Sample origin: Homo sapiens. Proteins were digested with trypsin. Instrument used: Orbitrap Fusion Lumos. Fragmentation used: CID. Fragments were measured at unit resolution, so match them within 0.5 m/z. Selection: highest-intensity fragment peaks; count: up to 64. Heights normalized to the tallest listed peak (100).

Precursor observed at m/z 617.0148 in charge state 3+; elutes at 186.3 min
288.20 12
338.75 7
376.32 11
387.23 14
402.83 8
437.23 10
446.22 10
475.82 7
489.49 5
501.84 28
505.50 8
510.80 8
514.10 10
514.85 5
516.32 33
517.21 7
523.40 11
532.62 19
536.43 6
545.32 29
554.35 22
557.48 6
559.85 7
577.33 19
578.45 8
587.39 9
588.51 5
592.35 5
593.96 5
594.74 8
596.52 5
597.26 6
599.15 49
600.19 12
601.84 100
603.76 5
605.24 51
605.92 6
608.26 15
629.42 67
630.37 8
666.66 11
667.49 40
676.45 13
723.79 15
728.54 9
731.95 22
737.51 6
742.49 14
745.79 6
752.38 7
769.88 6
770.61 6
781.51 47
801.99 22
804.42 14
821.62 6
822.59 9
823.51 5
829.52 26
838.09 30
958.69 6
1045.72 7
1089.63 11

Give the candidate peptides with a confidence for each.
1. [+229.1629]-EAFVQSESIIEVLR, almost certain

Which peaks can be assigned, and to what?
288.20 -> y2 +LR, 387.23 -> y3 +V, 516.32 -> y4 +E, 629.42 -> y5 +I, 742.49 -> y6 +I, 829.52 -> y7 +S, 958.69 -> y8 +E, 1045.72 -> y9 +S, 523.40 -> y9++, 587.39 -> y10++ +Q, 577.33 -> b3 +[+229.1629]-EAF, 676.45 -> b4 +V, 804.42 -> b5 +Q, 510.80 -> b7++ +SE, 554.35 -> b8++ +S, 667.49 -> b10++ +II, 731.95 -> b11++ +E, 781.51 -> b12++ +V, 838.09 -> b13++ +L, 501.84 -> b7-H2O++, 545.32 -> b8-H2O++, 601.84 -> b9-H2O++, 517.21 -> y4 isotope, 578.45 -> b3 isotope, 630.37 -> y5 isotope

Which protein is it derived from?
Transmembrane protein 131 (TMEM131, Q92545), residues 62 to 75.

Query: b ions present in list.
b3, b4, b5, b7, b8, b10, b11, b12 and b13.